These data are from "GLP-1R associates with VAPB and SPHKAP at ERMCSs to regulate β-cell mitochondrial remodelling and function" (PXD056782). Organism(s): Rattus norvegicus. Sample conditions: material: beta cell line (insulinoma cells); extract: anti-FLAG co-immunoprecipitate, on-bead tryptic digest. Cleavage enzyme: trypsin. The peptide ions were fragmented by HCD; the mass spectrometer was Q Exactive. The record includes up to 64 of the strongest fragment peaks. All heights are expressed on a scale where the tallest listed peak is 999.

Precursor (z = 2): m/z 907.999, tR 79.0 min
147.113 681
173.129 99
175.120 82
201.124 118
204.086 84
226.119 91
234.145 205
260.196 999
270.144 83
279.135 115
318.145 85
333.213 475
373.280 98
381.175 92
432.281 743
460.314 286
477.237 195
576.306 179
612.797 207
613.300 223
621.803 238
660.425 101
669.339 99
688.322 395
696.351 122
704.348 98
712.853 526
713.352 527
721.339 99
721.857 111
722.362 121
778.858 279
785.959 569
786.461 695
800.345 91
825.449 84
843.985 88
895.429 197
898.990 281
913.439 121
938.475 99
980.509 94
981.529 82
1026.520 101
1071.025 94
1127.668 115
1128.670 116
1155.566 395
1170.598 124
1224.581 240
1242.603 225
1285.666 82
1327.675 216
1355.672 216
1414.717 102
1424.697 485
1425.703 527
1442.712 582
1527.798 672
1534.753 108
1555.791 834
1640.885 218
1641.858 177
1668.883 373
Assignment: EDSLSRPQLESLSIIK 99%
Modified residues: none
Calculated mass: 1813.9785 Da
Cleavages seen: 10 of 15
Source protein: Senataxin (Setx, A0A8I5ZYQ6)
Location: 1515-1530
Protein's organism: Rattus norvegicus
Precursor neutral mass: 1813.983 Da
Peaks accounted for: 147.113 -> y1, 260.196 -> y2, 373.280 -> y3, 460.314 -> y4, 660.425 -> y6, 1127.668 -> y10, 785.959 -> y14++, 688.322 -> b6, 913.439 -> b8, 1026.520 -> b9, 1155.566 -> b10, 1242.603 -> b11, 621.803 -> b11++, 1355.672 -> b12, 1442.712 -> b13, 721.857 -> b13++, 1555.791 -> b14, 1668.883 -> b15, 895.429 -> b8-H2O, 1224.581 -> b11-H2O, 612.797 -> b11-H2O++, 669.339 -> b12-H2O++, 1424.697 -> b13-H2O, 1425.703 -> b13-NH3, 712.853 -> b13-H2O++, 713.352 -> b13-NH3++, 1327.675 -> a12, 1414.717 -> a13, 1527.798 -> a14, 1640.885 -> a15, 898.990 -> precursor-H2O++, 173.129 -> internal SL-CO, 201.124 -> internal SL, 226.119 -> internal PQ, 613.300 -> b11-H2O++ 13C, 722.362 -> b13++ 13C, 786.461 -> y14++ 13C, 1128.670 -> y10 13C